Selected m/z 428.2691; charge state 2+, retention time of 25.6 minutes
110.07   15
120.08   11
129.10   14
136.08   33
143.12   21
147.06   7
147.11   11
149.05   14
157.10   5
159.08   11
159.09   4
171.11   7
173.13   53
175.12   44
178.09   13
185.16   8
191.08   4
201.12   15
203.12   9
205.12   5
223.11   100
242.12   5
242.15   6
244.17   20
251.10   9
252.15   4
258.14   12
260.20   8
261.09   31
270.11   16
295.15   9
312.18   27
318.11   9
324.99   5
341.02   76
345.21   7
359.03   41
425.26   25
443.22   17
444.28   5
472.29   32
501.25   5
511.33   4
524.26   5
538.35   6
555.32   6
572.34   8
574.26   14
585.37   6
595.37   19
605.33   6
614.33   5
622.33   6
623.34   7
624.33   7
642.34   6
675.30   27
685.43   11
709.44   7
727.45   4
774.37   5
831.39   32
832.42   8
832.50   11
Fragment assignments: 147.11 = y(1) +K | 244.17 = y(2) +P | 345.21 = y(3) +T | 444.28 = y(4) +V | 572.34 = y(5) +Q | 685.43 = y(6) +L | 171.11 = b(2) +GL | 511.33 = b(5) +LQV | 129.10 = y(1)-H2O | 555.32 = y(5)-NH3 | 143.12 = a(2)
Best match: GLLQVTPK
ID confidence: fairly confident
PTMs: none | Molecular formula: C39H70N10O11 | Monoisotopic mass: 854.5226 Da | Share of listed intensity explained: 12% | Protein: Solute carrier family 26 member 3 (SLC26A3, F1N207) | Location: 580-587 | Species: Bos taurus | Measured neutral mass: 854.524 Da | Stretches of unproven order: G1-L2

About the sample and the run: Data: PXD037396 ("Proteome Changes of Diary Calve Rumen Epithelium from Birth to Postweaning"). Taxonomy: Bos taurus. Sample conditions: strain: Holstein; material: rumen epithelium. The sample was digested using trypsin. Instrument: Q Exactive HF, HCD.